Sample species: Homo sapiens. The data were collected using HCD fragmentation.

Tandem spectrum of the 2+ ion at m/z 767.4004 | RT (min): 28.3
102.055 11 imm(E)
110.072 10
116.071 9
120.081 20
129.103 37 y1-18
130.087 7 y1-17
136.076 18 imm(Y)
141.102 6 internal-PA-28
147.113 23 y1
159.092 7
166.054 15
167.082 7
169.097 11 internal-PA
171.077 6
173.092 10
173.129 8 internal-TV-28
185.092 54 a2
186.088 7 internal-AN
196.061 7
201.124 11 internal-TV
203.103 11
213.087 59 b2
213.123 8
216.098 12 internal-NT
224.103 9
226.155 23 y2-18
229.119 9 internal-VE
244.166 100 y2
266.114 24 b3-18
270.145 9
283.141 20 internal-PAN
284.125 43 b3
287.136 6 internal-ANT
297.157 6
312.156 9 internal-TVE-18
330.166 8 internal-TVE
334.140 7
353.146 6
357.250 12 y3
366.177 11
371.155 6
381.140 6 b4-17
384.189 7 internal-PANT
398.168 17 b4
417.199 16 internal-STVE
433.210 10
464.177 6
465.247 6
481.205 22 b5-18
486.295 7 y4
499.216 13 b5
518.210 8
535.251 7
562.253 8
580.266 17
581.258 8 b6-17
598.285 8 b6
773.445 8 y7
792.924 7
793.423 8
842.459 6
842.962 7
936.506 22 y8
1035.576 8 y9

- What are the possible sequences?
  DPANTVYSTVEIPK (90%)